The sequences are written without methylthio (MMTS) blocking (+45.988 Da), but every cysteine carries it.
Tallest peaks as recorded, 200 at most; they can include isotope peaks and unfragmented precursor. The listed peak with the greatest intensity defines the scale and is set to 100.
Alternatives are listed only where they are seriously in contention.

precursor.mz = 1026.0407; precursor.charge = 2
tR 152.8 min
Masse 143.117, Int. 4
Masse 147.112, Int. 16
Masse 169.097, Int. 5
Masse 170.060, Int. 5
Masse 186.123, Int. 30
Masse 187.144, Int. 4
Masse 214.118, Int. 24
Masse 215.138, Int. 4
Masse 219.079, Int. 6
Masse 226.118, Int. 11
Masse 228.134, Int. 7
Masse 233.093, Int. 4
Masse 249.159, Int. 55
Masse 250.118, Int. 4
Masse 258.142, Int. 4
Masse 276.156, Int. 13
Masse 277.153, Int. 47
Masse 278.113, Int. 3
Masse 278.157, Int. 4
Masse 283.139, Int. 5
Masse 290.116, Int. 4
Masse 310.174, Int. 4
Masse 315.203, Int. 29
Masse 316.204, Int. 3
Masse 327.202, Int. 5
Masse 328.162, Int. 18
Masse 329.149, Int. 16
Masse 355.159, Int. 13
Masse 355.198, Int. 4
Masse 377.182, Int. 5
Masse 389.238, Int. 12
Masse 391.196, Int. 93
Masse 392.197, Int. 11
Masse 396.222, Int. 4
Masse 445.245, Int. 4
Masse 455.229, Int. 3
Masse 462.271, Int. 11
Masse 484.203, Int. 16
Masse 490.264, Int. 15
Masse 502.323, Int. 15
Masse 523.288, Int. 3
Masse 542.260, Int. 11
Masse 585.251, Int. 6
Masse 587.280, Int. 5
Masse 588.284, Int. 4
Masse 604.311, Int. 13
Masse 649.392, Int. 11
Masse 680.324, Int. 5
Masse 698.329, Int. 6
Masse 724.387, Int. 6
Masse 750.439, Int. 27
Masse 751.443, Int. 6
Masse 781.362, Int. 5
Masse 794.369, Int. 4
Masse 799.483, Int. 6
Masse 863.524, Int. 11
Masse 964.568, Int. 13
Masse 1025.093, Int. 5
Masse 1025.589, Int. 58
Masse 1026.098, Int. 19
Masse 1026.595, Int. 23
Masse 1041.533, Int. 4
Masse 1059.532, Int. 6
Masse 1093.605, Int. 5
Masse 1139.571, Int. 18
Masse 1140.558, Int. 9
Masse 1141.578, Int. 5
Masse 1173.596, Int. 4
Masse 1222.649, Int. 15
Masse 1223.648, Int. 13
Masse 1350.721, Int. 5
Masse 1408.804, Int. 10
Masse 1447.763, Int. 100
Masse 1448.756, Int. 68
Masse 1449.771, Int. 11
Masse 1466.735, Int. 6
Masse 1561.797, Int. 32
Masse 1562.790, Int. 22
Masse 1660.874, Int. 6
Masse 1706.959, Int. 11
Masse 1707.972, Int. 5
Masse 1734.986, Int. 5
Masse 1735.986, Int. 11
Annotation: 147.112 = y1 | 186.123 = NV-CO internal | 187.144 = TI-CO internal | 214.118 = NV internal | 215.138 = TI internal | 226.118 = PQ internal | 228.134 = IN internal | 249.159 = a2 | 258.142 = y2-H2O | 276.156 = y2 | 277.153 = b2 | 278.157 = b2 isotope | 327.202 = INV internal | 328.162 = NVN internal | 355.159 = PQE internal | 389.238 = y3 | 391.196 = b3 | 392.197 = b3 isotope | 462.271 = a4 | 484.203 = PQEE internal | 490.264 = b4 | 502.323 = y4 | 585.251 = PQEET internal | 587.280 = b5-NH3 | 604.311 = b5 | 649.392 = y5 | 698.329 = PQEETI internal | 724.387 = y12++ | 750.439 = y6 | 751.443 = y6 isotope | 863.524 = y7 | 964.568 = y8 | 1093.605 = y9 | 1222.649 = y10 | 1223.648 = y10 isotope | 1350.721 = y11 | 1447.763 = y12 | 1448.756 = y12 isotope | 1449.771 = y12 2nd isotope | 1561.797 = y13 | 1562.790 = y13 isotope | 1660.874 = y14
Possible peptides: {"YINVNPQEETITFLIEK": "confident, 99%"}
Modified residues: none
Precursor mass error: +2.2 ppm
Matched intensity: 70%
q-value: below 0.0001
From protein: Proteasome component ECM29 (ECM29, P38737)
Location: 1661-1677
Protein's organism: Saccharomyces cerevisiae
Measured neutral mass: 2050.067 Da

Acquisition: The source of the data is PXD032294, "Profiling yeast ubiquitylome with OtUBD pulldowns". Sample: Saccharomyces cerevisiae. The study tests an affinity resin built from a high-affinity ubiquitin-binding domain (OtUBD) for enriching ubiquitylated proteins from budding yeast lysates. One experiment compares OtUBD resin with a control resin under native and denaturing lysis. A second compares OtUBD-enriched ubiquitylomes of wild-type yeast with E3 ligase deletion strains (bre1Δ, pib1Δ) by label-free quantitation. Experimental condition: material: whole cell lysate, affinity pulldown eluate; medium: YPD; time: mid-exponential phase. For digestion, trypsin was used. The instrument used was Q Exactive.